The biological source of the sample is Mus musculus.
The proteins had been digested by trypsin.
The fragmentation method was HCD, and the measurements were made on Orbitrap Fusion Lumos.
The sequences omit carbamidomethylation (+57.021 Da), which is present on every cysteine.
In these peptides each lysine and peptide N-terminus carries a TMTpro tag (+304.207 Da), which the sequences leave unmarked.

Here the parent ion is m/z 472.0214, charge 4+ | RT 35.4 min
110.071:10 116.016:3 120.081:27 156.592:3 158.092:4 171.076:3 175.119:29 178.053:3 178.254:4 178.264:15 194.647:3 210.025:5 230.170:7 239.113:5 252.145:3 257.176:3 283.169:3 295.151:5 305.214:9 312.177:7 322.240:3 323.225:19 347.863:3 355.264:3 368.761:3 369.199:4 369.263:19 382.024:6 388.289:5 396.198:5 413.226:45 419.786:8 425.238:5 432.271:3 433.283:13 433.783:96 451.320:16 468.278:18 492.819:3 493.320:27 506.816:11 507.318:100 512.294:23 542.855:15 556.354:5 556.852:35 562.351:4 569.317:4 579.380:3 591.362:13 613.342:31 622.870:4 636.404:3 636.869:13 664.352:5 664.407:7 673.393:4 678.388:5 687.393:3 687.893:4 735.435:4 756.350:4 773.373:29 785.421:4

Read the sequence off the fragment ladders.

Precursor (4+) at m/z 472.0214: neutral mass 1884.056 Da.

y ladder as read from the C-terminus, with water plus a proton (19.018) as the base:
y1 175.119: +156.101 = R
y2 312.177: +137.058 = H
y3 413.226: +101.049 = T
y4 512.294: +99.068 = V
y5 613.342: +101.048 = T
y6 773.373: +160.031 = C(+57.02)
Remainder from the last y ion to MH+: 1111.69 = an unresolved gap

Sequence with mass gaps: {1111.69}CTVTHR.

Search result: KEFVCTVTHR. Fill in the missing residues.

1111.69 = (+304.21)-K(+304.21)EFV (calculated 1111.689)
Whole peptide: calculated 1884.054 Da, measured 1884.056.

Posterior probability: 99%
Peak assignments: 507.318 b3^2 | 433.783 b2^2 | 413.226 y3 | 556.852 b4^2 | 613.342 y5 | 175.119 y1 | 773.373 y6 | 120.081 immonium F | 512.294 y4 | 369.263 b1^2 | 636.869 b5^2 | 110.071 immonium H | 305.214 cleaved tag | 312.177 y2 | 239.113 int(TH) | 295.151 y2-17 | 678.388 b6-18^2 | 396.198 y3-17 | 756.350 y6-17 | 158.092 y1-17 | 687.893 b6^2 iso1 | 687.393 b6^2 | 156.592 y2^2